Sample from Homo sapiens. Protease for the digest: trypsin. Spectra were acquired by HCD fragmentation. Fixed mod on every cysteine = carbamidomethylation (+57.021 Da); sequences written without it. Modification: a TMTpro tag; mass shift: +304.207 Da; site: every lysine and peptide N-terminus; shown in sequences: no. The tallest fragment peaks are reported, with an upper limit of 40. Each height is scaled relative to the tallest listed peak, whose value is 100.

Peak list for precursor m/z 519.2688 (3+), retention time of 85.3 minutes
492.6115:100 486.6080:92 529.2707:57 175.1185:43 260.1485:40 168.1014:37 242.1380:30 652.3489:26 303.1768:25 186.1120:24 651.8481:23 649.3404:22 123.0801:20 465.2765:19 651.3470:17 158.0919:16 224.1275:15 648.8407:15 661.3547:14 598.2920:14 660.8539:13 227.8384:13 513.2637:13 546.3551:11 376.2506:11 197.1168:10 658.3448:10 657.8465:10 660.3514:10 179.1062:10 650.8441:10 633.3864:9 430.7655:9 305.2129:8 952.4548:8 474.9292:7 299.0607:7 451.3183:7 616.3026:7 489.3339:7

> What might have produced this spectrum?
ALGSARS[Phospho]PEGAR - firm

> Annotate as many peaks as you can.
486.61 is parent-H3PO4^3+, 529.27 is y5, 175.12 is y1, 303.18 is y3, 465.28 is b7-H3PO4^2+, 158.09 is y1-NH3, 598.29 is y6-H3PO4, 513.26 is parent-H2O^3+, 546.36 is b3, 376.25 is b1, 633.39 is b4, 430.77 is b6^2+, 305.21 is cleaved tag, 489.33 is b2

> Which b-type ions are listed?
b1, b2, b3, b4 and b6.

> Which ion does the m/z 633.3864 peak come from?
For m/z 633.3864, the assignment is b4: the first 4 residues (ALGS), charge 1+.